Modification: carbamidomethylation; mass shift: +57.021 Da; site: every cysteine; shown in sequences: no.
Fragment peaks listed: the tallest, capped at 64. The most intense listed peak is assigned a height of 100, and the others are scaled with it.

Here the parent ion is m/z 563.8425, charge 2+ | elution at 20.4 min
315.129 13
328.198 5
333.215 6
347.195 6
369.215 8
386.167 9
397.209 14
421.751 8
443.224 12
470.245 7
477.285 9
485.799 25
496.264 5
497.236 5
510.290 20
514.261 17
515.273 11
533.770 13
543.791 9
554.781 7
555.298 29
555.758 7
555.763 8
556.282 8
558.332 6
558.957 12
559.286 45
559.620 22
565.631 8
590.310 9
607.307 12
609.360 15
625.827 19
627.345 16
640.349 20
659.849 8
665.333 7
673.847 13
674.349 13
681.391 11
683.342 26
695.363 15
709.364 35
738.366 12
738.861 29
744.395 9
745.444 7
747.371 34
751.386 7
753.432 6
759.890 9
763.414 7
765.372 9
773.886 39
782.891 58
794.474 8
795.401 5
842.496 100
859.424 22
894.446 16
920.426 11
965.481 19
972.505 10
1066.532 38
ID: GVKPADIIVSK, 0.99
Modifications: none | Theoretical neutral mass: 1125.6758 Da | Precursor mass error: -4.7 ppm | Intensity explained: 17% | Bond coverage: 5 of 10 | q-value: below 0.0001 | Neutral mass: 1125.670 Da | Order not shown by the fragments: G1-V2, A5-I7, V9-K11
Interpreted peaks:
315.129 13 n/a
328.198 5 n/a
333.215 6 y3
347.195 6 n/a
369.215 8 n/a
386.167 9 n/a
397.209 14 n/a
421.751 8 y8(2+)
443.224 12 n/a
470.245 7 n/a
477.285 9 y9-NH3(2+)
485.799 25 y9(2+)
496.264 5 n/a
497.236 5 n/a
510.290 20 n/a
514.261 17 n/a
515.273 11 n/a
533.770 13 n/a
543.791 9 n/a
554.781 7 n/a
555.298 29 n/a
555.758 7 n/a
555.763 8 n/a
556.282 8 n/a
558.332 6 n/a
558.957 12 n/a
559.286 45 n/a
559.620 22 n/a
565.631 8 n/a
590.310 9 n/a
607.307 12 n/a
609.360 15 n/a
625.827 19 n/a
627.345 16 n/a
640.349 20 n/a
659.849 8 n/a
665.333 7 n/a
673.847 13 n/a
674.349 13 n/a
681.391 11 b7
683.342 26 n/a
695.363 15 n/a
709.364 35 n/a
738.366 12 n/a
738.861 29 n/a
744.395 9 n/a
745.444 7 y7
747.371 34 n/a
751.386 7 n/a
753.432 6 n/a
759.890 9 n/a
763.414 7 n/a
765.372 9 n/a
773.886 39 n/a
782.891 58 n/a
794.474 8 b8
795.401 5 n/a
842.496 100 y8
859.424 22 n/a
894.446 16 n/a
920.426 11 n/a
965.481 19 n/a
972.505 10 n/a
1066.532 38 n/a

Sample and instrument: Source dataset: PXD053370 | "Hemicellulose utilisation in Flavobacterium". Species: Flavobacterium sp. F52. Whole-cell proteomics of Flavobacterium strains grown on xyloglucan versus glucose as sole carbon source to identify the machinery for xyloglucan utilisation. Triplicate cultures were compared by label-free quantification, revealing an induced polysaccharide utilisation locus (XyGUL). The sample: material: whole cells; medium: minimal A medium with glucose. The enzyme used for digestion was trypsin. Spectrometer: Orbitrap Fusion.